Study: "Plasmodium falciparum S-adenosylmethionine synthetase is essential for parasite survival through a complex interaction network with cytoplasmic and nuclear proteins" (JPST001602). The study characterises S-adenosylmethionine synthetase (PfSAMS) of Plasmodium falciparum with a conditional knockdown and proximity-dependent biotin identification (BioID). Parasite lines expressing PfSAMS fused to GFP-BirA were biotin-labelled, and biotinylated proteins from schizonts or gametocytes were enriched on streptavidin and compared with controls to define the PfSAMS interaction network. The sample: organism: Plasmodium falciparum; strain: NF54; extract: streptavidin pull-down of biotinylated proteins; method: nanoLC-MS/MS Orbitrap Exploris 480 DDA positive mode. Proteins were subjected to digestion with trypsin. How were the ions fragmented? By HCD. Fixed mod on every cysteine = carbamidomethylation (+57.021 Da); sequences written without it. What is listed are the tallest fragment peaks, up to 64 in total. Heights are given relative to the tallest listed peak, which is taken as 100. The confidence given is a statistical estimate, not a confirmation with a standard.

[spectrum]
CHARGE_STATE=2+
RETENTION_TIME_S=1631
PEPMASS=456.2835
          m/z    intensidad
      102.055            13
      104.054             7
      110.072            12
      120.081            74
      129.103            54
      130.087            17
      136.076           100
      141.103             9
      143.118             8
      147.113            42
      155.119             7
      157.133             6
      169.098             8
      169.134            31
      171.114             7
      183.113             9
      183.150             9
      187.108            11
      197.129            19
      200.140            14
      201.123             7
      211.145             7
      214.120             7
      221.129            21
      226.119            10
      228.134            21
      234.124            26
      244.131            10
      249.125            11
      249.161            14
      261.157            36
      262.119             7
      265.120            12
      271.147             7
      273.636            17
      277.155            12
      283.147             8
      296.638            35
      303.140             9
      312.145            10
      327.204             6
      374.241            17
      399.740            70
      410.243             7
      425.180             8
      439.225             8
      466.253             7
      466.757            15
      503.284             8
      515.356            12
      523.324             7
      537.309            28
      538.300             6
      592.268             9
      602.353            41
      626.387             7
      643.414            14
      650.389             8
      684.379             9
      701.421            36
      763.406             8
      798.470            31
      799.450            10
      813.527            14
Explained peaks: 102.055 (Imm-E), 129.103 (y1-H2O), 130.087 (y1-NH3), 147.113 (y1), 183.150 (a2), 211.145 (b2), 327.204 (int VNL), 399.740 (y7²⁺), 410.243 (int PVVN), 503.284 (y4), 523.324 (b5), 602.353 (y5), 701.421 (y6), 798.470 (y7)
ID: LPVVNLEK
ID confidence: 99%
Runners-up: none
Modifications: none | Molecular formula: C42H74N10O12 | Calculated mass: 910.5488 Da | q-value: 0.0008